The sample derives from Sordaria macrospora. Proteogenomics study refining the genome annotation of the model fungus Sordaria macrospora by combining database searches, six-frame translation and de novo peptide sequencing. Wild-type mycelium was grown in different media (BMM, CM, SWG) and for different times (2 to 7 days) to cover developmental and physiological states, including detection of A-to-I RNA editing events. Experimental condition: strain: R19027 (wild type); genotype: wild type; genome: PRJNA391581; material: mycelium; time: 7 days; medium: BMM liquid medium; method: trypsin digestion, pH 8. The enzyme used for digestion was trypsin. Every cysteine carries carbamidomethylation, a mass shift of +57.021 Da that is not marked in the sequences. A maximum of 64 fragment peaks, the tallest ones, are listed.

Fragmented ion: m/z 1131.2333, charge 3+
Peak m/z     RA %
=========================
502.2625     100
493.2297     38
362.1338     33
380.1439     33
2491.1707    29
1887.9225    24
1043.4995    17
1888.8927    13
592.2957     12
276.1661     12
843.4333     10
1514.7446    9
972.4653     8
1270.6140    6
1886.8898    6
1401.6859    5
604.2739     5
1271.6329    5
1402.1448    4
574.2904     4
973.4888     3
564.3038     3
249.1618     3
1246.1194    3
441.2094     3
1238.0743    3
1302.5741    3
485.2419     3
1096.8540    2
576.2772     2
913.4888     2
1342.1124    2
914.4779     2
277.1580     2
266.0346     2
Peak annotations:
mz,ion
276.17,y2+
362.13,b3-H2O+
380.14,b3+
441.21,internal-PGTGQ
485.24,y4-NH3+
493.23,b4+
502.26,y4+
564.30,a5+
574.29,b5-H2O+
592.30,b5+
604.27,internal-PGTGQY
843.43,y7+
972.47,y8+
1043.50,y9+
1246.12,y22++
1270.61,y11+
1514.74,y13+
1887.92,y16+
2491.17,y22+
Sequence: DTYLVPVLPGTGQYPEFMLNLAENNIPETR
Est. probability: 90%
Elemental formula: C153H235N37O48S | Monoisotopic mass: 3390.6806 Da | Precursor mass error: -0.7 ppm | Matched intensity: 86% | From protein: Transcription factor BYE1 (SMACR_06968, A0A8S8ZGK4)